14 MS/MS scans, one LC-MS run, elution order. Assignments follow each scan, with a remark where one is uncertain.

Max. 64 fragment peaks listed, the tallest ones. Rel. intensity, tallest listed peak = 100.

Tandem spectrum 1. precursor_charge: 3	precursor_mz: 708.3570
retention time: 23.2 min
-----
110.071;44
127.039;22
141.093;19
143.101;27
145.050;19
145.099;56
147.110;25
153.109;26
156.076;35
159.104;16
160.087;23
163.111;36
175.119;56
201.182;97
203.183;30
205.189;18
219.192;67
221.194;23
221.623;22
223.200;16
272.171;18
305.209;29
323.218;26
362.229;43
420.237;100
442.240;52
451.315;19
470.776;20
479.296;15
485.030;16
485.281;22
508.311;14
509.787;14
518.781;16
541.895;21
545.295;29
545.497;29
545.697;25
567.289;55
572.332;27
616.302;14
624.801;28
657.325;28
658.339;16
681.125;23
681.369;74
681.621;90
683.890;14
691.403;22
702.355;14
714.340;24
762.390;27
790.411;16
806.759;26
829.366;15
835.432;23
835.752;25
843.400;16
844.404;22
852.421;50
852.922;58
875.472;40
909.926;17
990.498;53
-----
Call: [iTRAQ8plex]-DHRPHAN[Deamidated]DIPATGFNR, 70%
Peaks accounted for: 420.237 -> b1, 852.922 -> y15++ M+1, 175.119 -> y1, 567.289 -> b7++, 990.498 -> y9, 852.421 -> y15++, 110.071 -> H immonium, 875.472 -> y8, 624.801 -> b8++, 762.390 -> y7, 702.355 -> precursor-H2O+++

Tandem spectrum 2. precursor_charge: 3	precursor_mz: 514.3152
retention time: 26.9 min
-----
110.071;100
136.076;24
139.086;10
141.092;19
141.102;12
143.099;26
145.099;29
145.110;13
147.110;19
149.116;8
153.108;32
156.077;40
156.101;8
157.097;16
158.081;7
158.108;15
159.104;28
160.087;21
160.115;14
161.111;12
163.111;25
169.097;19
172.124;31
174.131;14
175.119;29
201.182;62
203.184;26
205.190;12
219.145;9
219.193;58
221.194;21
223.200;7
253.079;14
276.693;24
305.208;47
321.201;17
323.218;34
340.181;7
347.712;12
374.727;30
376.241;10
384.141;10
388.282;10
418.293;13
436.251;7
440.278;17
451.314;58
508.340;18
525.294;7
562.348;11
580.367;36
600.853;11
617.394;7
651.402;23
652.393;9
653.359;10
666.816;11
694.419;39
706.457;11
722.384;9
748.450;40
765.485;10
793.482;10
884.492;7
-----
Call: K[iTRAQ8plex]FNVPAEK[iTRAQ8plex], 50% / [iTRAQ8plex]-KFNVPAEK[iTRAQ8plex], 15%
Localization is not certain.
Peaks accounted for (top candidate): 451.314 -> y1, 748.450 -> y4, 694.419 -> b3, 580.367 -> b2, 374.727 -> y4++, 651.402 -> y3, 347.712 -> b3++, 562.348 -> y2-H2O, 793.482 -> b4, 765.485 -> a4

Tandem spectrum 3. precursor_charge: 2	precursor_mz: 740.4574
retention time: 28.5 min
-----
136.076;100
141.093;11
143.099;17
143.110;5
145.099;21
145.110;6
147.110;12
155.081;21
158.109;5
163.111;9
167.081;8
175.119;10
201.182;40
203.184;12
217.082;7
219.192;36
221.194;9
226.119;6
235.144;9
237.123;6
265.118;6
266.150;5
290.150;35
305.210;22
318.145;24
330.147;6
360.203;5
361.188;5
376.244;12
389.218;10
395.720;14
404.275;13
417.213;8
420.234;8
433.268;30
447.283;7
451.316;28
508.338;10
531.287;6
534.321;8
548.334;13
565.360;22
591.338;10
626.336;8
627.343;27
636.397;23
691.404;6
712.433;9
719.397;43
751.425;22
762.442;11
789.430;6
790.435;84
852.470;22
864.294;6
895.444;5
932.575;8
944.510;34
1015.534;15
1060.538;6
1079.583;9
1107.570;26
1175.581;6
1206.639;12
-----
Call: [iTRAQ8plex]-AATPLVN[Deamidated]GK[iTRAQ8plex], 30% / [iTRAQ8plex]-AATPLVNGK[iTRAQ8plex] isolated at M+1, 5%
A deamidated peptide is hard to tell from a heavier isotope of the unmodified one.
Peaks accounted for (top candidate): 451.316 -> y1, 305.210 -> whole tag, 548.334 -> b3, 376.244 -> b1, 508.338 -> y2, 932.575 -> y6, 447.283 -> b2

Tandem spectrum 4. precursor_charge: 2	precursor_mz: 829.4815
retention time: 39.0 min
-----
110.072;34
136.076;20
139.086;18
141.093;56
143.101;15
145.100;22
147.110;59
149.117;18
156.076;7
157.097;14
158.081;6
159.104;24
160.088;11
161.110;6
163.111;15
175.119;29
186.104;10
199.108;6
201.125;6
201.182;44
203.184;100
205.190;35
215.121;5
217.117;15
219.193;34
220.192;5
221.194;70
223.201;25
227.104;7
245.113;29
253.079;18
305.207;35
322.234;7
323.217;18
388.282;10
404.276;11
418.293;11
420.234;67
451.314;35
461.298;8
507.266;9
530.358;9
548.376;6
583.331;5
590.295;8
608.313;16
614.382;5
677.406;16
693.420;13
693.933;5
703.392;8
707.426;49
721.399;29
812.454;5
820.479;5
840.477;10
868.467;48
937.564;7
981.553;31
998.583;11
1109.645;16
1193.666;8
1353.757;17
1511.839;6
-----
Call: [iTRAQ8plex]-DSTLFIK[iTRAQ8plex]PE, 99%
Cleavage: one end was not made by the enzyme
Peaks accounted for: 420.234 -> b1, 707.426 -> b7++, 868.467 -> b5, 981.553 -> b6, 245.113 -> y2, 721.399 -> b4, 608.313 -> b3, 677.406 -> y3, 840.477 -> a5, 507.266 -> b2, 703.392 -> b4-H2O, 590.295 -> b3-H2O, 227.104 -> y2-H2O, 937.564 -> y5, 820.479 -> precursor-H2O++

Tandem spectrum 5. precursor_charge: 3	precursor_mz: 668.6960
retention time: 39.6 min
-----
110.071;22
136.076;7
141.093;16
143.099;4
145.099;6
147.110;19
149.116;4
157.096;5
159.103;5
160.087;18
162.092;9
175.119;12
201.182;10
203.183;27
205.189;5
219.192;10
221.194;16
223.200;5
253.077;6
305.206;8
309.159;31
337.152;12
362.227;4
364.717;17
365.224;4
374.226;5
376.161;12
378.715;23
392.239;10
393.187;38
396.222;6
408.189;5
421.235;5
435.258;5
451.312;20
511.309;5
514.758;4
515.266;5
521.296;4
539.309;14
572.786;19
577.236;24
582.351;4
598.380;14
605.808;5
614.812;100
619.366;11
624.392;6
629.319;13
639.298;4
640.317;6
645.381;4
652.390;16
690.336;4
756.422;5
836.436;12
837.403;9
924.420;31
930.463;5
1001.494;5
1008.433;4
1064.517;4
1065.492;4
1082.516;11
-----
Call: [iTRAQ8plex]-TVGGHLC[Carbamidomethyl]DYVFK[iTRAQ8plex], 99%
Protein: Uncharacterized protein (C7M84_013623, A0A423SVJ0)
Cleavage: one end was not made by the enzyme
Peaks accounted for: 378.715 -> b5++, 110.071 -> H immonium, 451.312 -> y1, 572.786 -> b8++, 598.380 -> y2, 619.366 -> b4, 136.076 -> Y immonium, 435.258 -> b6++, 756.422 -> b5

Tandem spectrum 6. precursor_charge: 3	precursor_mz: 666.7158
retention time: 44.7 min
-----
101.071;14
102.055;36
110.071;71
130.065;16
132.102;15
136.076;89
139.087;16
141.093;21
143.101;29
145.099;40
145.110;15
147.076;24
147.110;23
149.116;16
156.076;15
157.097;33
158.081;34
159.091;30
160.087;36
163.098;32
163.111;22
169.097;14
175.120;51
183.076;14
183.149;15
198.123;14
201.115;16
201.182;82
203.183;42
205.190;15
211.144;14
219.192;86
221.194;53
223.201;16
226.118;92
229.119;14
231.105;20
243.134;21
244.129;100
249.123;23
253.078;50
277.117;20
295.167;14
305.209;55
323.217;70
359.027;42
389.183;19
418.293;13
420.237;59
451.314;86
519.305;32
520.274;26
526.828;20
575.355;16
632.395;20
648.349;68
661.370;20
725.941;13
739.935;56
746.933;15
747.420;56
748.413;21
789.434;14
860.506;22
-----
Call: [iTRAQ8plex]-DVEVLEGK[iTRAQ8plex]PQYL, 99%
Protein: Ankyrin-2-like (C7M84_009642, A0A423T6A9)
Cleavage: one end was not made by the enzyme
Peaks accounted for: 136.076 -> Y immonium, 648.349 -> b3, 420.237 -> b1, 739.935 -> b8++, 747.420 -> b4, 102.055 -> E immonium, 519.305 -> b2, 520.274 -> y4, 860.506 -> b5, 389.183 -> internal PQY, 132.102 -> y1, 295.167 -> y2, 101.071 -> Q immonium

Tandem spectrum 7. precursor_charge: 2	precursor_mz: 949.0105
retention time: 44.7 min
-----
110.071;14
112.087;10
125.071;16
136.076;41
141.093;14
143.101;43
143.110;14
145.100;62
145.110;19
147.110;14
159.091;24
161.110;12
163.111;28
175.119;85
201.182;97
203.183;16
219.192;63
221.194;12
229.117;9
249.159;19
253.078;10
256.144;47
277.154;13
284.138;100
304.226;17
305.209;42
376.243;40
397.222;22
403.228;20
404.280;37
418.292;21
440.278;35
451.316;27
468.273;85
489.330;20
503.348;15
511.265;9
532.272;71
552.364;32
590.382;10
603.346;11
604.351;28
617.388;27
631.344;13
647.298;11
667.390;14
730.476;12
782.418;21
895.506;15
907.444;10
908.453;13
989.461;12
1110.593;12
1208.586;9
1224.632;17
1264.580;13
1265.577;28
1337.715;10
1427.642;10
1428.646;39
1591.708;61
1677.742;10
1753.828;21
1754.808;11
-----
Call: IYPWINSQIDDTK[iTRAQ8plex], 90%
Peaks accounted for: 136.076 -> Y immonium, 552.364 -> y2, 451.316 -> y1, 159.091 -> W immonium, 782.418 -> y4, 249.159 -> a2, 1224.632 -> y8, 895.506 -> y5, 667.390 -> y3, 277.154 -> b2, 1110.593 -> y7, 1337.715 -> y9

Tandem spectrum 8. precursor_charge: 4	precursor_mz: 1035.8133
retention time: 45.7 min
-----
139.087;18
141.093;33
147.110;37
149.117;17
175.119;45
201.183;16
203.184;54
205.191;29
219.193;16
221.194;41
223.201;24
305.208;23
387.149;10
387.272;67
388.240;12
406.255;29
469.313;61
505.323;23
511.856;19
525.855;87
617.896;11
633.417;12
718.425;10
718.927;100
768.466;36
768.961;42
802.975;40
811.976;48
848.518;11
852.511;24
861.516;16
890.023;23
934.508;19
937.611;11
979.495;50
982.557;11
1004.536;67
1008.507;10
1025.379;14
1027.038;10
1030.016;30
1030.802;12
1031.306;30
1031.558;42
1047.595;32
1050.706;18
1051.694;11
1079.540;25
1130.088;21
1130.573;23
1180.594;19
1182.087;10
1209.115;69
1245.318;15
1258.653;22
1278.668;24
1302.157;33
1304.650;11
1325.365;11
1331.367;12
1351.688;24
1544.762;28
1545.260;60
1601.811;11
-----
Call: [iTRAQ8plex]-TVK[iTRAQ8plex]LPSSDVSVGTTVTPTGWGRPSDSASGISDVLR isolated at M+2, 99%
Peaks accounted for: 718.927 -> b8++, 525.855 -> b4++, 1209.115 -> y24++, 387.272 -> y3, 1004.536 -> y10, 469.313 -> b3++, 1545.260 -> y31++ M+1, 979.495 -> y19++, 811.976 -> b10++, 175.119 -> y1, 768.961 -> b9++ M+1, 802.975 -> b10-H2O++, 768.466 -> b9++, 1302.157 -> y26++, 1030.016 -> y20++, 406.255 -> b1, 1544.762 -> y31++, 1079.540 -> y21++, 852.511 -> b11-H2O++, 1351.688 -> y27++, 505.323 -> b2, 890.023 -> b12++, 1258.653 -> y25++, 1130.088 -> y22++, 1180.594 -> y23++, 1050.706 -> b4, 861.516 -> b11++, 1030.802 -> precursor-H2O++++, 617.896 -> b6++, 937.611 -> b3, 982.557 -> b14-NH3++, 387.149 -> internal PSSD

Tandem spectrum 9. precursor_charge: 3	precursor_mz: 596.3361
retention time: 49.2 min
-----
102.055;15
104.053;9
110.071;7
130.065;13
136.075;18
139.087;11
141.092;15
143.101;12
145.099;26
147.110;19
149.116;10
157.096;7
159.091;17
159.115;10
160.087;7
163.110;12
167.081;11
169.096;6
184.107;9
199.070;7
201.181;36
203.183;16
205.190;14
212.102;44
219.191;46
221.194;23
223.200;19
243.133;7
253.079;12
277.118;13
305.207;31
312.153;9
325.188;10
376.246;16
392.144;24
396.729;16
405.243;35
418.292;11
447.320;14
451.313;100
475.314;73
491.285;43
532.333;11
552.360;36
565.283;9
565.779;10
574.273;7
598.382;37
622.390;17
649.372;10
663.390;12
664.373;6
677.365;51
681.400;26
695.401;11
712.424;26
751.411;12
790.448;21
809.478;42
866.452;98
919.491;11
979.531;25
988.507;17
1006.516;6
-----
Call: [iTRAQ8plex]-WWIESVETK[iTRAQ8plex] isolated at M+1, 99%
Peaks accounted for: 451.313 -> y1, 677.365 -> b2, 491.285 -> b1, 552.360 -> y2, 305.207 -> whole tag, 681.400 -> y3, 790.448 -> b3, 988.507 -> b5-H2O, 159.091 -> W immonium, 102.055 -> E immonium, 663.390 -> y3-H2O, 919.491 -> b4, 649.372 -> a2, 1006.516 -> b5, 664.373 -> y3-NH3

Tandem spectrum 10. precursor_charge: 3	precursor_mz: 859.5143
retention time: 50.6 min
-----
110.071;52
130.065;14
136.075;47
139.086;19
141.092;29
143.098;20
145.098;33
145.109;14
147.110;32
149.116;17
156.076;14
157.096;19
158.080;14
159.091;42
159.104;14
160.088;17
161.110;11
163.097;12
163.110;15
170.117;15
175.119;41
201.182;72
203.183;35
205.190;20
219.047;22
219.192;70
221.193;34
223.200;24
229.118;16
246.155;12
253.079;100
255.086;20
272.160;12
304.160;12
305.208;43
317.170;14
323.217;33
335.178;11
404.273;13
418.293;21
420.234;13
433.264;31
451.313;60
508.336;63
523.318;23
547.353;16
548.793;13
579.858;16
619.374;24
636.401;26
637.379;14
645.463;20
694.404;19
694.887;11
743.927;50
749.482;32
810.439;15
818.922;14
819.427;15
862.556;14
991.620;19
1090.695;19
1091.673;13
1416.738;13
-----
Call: [iTRAQ8plex]-KIVTANNLDNVVEIIQGK[iTRAQ8plex], 75% / K[iTRAQ8plex]IVTANNLDNVVEIIQGK[iTRAQ8plex], 25%
Localization is not certain.
Protein: type I protein arginine methyltransferase (C7M84_000925, A0A423TV72)
Peaks accounted for (top candidate): 508.336 -> y2, 451.313 -> y1, 743.927 -> b11++, 749.482 -> y4, 636.401 -> y3, 619.374 -> y3-NH3, 523.318 -> b7++, 645.463 -> b3, 694.404 -> b10++, 991.620 -> y6, 1090.695 -> y7, 579.858 -> b8++, 862.556 -> y5, 637.379 -> b9++, 272.160 -> internal VTA

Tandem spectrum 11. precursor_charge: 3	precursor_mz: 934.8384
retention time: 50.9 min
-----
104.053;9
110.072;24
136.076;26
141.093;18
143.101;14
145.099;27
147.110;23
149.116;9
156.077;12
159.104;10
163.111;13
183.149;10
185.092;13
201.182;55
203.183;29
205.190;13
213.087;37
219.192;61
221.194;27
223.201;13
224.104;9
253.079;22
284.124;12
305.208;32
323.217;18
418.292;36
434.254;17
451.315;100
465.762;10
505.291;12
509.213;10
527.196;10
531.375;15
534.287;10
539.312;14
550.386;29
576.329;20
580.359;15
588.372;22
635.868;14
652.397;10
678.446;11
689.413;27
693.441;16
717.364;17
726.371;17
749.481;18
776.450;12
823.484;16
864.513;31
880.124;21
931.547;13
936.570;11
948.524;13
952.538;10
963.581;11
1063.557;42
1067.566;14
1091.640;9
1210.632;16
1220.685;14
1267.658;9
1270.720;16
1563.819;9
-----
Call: [iTRAQ8plex]-EAALSTADFGTTIEQVDAQVK[iTRAQ8plex], 99%
Cleavage: one end was not made by the enzyme
Peaks accounted for: 451.315 -> y1, 1063.557 -> b8, 864.513 -> y5, 550.386 -> y2, 689.413 -> b4, 576.329 -> b3, 749.481 -> y4, 434.254 -> b1, 1210.632 -> b9, 1220.685 -> y8, 948.524 -> b7, 776.450 -> b5, 505.291 -> b2, 963.581 -> y6, 678.446 -> y3, 1091.640 -> y7, 1267.658 -> b10

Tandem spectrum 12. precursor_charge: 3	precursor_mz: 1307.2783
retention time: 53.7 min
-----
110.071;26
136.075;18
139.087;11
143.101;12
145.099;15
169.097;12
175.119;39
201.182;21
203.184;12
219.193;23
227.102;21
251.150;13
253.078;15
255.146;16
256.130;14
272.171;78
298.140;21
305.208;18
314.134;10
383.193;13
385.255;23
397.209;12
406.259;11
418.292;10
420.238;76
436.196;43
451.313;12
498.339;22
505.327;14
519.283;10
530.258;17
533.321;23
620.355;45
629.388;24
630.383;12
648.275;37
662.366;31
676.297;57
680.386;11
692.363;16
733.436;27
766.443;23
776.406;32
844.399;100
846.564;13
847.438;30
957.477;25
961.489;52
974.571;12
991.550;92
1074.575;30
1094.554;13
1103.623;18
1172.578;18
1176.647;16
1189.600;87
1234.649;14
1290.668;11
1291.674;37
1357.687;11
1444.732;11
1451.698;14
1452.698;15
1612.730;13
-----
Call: [iTRAQ8plex]-DLENANIDPASPEATGFNFC[Carbamidomethyl]GC[Carbamidomethyl]GWPQHMLLPR isolated at M+1, 85% / [iTRAQ8plex]-DLENANIDPASPEATGFN[Deamidated]FC[Carbamidomethyl]GC[Carbamidomethyl]GWPQHMLLPR, 15%
A deamidated peptide is hard to tell from a heavier isotope of the unmodified one.
Peaks accounted for (top candidate): 991.550 -> y8, 1189.600 -> b8, 272.171 -> y2, 420.238 -> b1, 961.489 -> b6, 175.119 -> y1, 776.406 -> b4, 662.366 -> b3, 847.438 -> b5, 1074.575 -> b7, 110.071 -> H immonium, 766.443 -> y6, 385.255 -> y3, 533.321 -> b2, 498.339 -> y4, 298.140 -> internal PEA, 227.102 -> internal PE, 1172.578 -> b8-NH3, 255.146 -> y2-NH3, 1452.698 -> y12 M+1, 1234.649 -> y10, 1451.698 -> y12, 505.327 -> a2, 256.130 -> internal PAS, 169.097 -> internal PA, 397.209 -> internal IDPA, 1357.687 -> b10, 1444.732 -> b11, 314.134 -> internal SPE

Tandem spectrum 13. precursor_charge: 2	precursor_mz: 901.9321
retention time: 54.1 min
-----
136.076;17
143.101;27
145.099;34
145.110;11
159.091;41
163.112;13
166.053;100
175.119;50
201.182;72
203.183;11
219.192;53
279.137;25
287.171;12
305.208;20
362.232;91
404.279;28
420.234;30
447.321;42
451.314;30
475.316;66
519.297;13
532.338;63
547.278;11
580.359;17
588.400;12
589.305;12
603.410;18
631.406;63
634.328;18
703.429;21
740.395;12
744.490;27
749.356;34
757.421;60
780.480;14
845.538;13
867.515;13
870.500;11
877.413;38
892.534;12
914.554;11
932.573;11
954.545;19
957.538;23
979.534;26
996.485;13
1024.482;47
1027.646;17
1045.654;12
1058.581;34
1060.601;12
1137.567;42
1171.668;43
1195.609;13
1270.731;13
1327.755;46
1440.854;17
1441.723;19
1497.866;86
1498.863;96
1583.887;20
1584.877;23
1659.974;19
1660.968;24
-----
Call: [iTRAQ8plex]-DVDDQFLWGSGLM[Oxidation], 99%
Protein: Alpha glucosidase (glu, Q9NFY8)
Cleavage: one end was not made by the enzyme
Peaks accounted for: 166.053 -> y1, 1024.482 -> b6, 1137.567 -> b7, 159.091 -> W immonium, 877.413 -> b5, 749.356 -> b4, 420.234 -> b1, 279.137 -> y2, 305.208 -> whole tag, 634.328 -> b3, 519.297 -> b2, 996.485 -> a6

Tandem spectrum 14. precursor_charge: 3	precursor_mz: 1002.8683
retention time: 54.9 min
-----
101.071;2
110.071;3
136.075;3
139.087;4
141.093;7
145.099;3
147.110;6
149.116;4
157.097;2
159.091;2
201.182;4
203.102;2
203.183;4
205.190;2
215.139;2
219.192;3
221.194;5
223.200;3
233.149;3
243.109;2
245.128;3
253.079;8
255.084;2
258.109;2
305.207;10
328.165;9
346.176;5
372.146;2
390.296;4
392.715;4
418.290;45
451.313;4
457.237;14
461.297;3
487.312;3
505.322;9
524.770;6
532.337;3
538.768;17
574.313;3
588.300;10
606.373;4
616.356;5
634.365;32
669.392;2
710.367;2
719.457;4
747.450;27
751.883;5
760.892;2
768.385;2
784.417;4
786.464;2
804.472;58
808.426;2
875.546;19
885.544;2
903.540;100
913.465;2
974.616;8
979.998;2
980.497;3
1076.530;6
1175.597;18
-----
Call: [iTRAQ8plex]-GVAHDEYVPFTIAGNTLIVGGQETTL, 90%
Protein: Malectin domain-containing protein (C7M84_014425, A0A423STH6)
Cleavage: one end was not made by the enzyme
Peaks accounted for: 1175.597 -> b8, 538.768 -> b7++, 457.237 -> b6++, 588.300 -> b8++, 328.165 -> internal PFT-H2O, 1076.530 -> b7, 751.883 -> b11-H2O++, 346.176 -> internal PFT, 392.715 -> b5++, 784.417 -> b5, 110.071 -> H immonium, 233.149 -> y2, 461.297 -> b2, 980.497 -> b16-NH3++, 136.075 -> Y immonium, 532.337 -> b3, 243.109 -> internal AGN, 101.071 -> Q immonium, 808.426 -> b12-H2O++, 760.892 -> b11++, 979.998 -> b16-H2O++, 913.465 -> b6, 710.367 -> b10++, 215.139 -> y2-H2O, 669.392 -> b4

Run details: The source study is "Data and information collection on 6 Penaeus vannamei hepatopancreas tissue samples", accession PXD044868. The analysed material came from Penaeus vannamei. Sample details: material: hepatopancreas; treatment: white spot syndrome virus infection; time: 12 h post infection. The sample was digested using trypsin. What were the spectra measured on? Q Exactive HF.